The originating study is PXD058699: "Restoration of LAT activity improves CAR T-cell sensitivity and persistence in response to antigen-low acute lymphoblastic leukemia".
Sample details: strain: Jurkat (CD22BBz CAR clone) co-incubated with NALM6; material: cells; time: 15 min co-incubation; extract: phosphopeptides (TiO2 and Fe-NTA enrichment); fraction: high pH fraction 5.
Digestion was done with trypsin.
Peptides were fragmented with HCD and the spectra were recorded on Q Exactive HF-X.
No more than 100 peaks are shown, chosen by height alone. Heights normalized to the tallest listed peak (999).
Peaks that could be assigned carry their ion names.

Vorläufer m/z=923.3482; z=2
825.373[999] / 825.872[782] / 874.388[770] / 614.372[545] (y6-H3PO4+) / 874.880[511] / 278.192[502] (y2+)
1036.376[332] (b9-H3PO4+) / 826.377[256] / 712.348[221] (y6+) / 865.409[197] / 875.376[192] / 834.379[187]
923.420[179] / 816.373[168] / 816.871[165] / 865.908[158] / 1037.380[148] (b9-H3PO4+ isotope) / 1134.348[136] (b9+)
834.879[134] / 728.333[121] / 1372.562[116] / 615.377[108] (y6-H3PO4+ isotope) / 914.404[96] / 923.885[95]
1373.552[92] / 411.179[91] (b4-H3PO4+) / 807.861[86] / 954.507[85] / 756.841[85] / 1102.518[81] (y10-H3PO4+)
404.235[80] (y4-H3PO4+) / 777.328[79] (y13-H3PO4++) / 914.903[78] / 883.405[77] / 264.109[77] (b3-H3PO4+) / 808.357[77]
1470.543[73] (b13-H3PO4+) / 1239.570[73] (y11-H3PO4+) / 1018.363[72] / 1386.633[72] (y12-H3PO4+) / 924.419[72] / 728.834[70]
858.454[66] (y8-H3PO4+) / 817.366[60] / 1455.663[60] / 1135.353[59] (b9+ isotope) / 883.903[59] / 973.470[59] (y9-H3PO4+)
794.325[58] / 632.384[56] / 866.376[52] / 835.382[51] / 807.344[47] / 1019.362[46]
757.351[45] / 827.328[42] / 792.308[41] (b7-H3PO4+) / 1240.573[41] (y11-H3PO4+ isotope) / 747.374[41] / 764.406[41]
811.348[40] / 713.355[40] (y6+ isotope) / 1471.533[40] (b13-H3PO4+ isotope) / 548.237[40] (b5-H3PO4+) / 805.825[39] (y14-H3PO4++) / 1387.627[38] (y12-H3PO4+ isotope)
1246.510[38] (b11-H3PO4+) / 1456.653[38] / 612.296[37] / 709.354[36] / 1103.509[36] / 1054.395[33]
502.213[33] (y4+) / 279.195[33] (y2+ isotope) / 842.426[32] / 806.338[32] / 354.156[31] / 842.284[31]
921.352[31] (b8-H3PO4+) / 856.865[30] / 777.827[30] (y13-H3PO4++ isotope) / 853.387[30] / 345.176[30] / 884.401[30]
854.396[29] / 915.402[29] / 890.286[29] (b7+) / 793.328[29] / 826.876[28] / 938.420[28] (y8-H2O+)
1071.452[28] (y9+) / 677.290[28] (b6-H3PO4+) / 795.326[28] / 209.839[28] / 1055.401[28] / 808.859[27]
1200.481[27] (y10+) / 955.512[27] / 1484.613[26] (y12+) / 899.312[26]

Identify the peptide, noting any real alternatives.
- HGS(+79.97)FHEDEDPIGS(+79.97)PR(+6.02): 99%

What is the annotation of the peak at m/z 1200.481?
The ion at m/z 1200.481 is y10+, corresponding to the last 10 residues (EDEDPIGSPR), charge 1+.

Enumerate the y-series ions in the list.
y2, y4, y6, y9, y10 and y12.

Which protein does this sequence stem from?
Msx2-interacting protein (SPEN, Q96T58), residues 1266 to 1280.

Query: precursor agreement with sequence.
The computed m/z is 923.3505; the error is therefore -2.4 ppm.